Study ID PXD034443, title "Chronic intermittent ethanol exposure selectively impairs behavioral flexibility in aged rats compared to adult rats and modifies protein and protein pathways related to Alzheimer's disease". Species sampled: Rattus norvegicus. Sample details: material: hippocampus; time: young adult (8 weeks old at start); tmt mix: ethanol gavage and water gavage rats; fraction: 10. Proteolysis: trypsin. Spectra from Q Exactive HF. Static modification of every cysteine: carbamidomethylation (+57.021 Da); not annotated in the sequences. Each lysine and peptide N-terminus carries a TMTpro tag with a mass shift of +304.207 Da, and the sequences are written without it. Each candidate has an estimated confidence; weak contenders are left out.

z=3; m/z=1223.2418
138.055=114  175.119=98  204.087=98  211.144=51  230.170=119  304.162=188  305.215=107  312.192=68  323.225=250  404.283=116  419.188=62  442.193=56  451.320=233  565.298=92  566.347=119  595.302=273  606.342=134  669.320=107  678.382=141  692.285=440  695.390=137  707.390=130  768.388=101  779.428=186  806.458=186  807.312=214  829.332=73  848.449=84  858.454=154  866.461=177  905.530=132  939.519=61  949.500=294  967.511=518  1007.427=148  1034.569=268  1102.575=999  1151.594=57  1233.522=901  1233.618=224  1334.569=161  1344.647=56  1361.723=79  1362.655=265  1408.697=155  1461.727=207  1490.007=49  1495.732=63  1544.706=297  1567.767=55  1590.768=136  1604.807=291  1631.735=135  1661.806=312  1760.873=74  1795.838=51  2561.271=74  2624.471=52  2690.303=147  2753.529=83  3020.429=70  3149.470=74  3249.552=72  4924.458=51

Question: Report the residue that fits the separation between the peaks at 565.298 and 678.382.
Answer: Gap 113.084: leucine or isoleucine (L/I), residue mass 113.084.

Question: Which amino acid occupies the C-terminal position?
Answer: Arginine, symbol R.

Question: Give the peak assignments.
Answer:
y1: 175.119
y2: 304.162
y3: 419.188
y6: 692.285
y7: 807.312
y9: 1007.427
y11: 1233.522
y12: 1334.569
y14: 1544.706
y15: 1631.735
b2: 565.298
b3: 678.382
b4: 779.428
b5: 866.461
b6: 967.511
b8: 1151.594
b10: 1408.697
b11: 1495.732
b15: 1795.838
b29: 3249.552
b5-18: 848.449
b6-18: 949.500
a6: 939.519
int. PL: 211.144
int. PLT: 312.192
int. PSQE: 442.193
cleaved tag: 305.215

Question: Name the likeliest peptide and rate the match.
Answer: MELTSTPSQESAGGDLQSPLTPESIN[Deamidated]GTDDER
Match confidence: 0.99

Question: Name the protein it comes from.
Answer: Homer protein homolog 1 (Homer1, Q9Z214), residues 121 to 152.

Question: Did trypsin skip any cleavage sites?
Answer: Missed cleavages: none.

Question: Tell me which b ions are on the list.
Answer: b2, b3, b4, b5, b6, b8, b10, b11, b15 and b29.